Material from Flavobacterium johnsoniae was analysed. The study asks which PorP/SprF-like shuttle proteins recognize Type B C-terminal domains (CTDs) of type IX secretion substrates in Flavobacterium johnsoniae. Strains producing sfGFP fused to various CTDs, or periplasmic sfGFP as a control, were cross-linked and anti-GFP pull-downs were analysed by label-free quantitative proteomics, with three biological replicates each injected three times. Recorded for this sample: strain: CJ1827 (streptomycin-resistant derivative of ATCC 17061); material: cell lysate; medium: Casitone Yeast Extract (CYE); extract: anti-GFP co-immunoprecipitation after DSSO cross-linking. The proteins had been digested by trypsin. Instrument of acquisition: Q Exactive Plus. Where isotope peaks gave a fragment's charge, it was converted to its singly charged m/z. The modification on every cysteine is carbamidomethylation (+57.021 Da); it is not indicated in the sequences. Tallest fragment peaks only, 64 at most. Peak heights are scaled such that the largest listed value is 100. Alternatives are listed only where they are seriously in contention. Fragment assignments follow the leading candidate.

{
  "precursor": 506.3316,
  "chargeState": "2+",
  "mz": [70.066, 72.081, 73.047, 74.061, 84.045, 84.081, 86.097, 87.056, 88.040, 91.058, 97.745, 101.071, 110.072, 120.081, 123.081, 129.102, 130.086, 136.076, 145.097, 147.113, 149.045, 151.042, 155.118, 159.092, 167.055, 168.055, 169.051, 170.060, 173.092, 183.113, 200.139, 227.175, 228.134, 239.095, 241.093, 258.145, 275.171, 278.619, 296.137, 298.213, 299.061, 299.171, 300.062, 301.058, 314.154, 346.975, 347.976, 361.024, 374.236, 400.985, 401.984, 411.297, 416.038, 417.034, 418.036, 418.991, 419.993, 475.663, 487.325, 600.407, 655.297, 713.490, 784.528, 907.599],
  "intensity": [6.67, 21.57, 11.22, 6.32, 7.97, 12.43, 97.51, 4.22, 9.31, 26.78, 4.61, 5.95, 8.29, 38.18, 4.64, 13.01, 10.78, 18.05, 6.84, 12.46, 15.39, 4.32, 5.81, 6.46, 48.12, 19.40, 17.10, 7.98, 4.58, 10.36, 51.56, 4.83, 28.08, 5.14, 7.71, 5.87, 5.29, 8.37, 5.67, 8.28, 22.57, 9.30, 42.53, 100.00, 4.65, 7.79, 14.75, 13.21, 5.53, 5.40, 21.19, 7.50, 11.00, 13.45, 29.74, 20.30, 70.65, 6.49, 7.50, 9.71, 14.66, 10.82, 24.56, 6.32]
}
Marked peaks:
147.113,y1
275.171,y2
374.236,y3
487.325,y4
600.407,y5
713.490,y6
784.528,y7
228.134,b2
299.171,b3
129.102,y1-H2O
130.086,y1-NH3
258.145,y2-NH3
87.056,a1
200.139,a2
298.213,LAL internal
411.297,LALI internal
72.081,imm V
84.045,imm Q-NH3
84.081,imm K-NH3
86.097,imm L/I
101.071,imm Q
Call: NLALILVQK (very high)
Molecular formula: C47H86N12O12 | Calculated mass: 1010.6488 Da | Precursor mass error: -0.2 ppm | Share of listed intensity explained: 33% | Cleavages seen: 7 of 8 | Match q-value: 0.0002 | Measured neutral mass: 1010.649 Da